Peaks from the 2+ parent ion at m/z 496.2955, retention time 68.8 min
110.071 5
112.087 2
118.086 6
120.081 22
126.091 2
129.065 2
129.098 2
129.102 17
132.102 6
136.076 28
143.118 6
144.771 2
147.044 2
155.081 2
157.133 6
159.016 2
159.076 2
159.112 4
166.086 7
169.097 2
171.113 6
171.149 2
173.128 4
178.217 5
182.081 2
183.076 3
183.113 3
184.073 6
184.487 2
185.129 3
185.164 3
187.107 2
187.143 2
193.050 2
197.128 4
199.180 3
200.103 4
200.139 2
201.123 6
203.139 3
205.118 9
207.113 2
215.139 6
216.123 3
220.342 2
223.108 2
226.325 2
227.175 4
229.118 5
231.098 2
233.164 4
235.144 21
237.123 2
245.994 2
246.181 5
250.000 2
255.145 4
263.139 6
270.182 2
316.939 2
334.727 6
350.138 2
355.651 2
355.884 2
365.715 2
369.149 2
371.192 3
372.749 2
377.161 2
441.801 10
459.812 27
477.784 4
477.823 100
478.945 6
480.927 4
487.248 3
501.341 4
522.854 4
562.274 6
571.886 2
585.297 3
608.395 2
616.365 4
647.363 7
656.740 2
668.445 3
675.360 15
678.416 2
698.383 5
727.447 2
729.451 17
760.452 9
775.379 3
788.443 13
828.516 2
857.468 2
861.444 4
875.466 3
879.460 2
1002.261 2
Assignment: YVLDLAAKV
Confidence in the match: secure, 99%
Mods: none
Chemical formula: C47H78N10O13
Theoretical neutral mass: 990.5750 Da
Precursor mass error: +1.5 ppm
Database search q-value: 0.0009
Organism: Homo sapiens
Stretches of unproven order: L5-A7
Peaks accounted for: 118.086: y1 | 246.181: y2 | 501.341: y5 | 616.365: y6 | 729.451: y7 | 828.516: y8 | 263.139: b2 | 857.468: b8-NH3 | 235.144: a2 | 136.076: imm(Y)

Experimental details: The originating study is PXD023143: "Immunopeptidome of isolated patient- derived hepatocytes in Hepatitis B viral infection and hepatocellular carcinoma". In terms of species, the sample is from Homo sapiens. Sample conditions: extract: HLA-I bound peptides (immunoprecipitation). No protease was used to prepare these peptides. Instrument and fragmentation method: Orbitrap Fusion Lumos, HCD.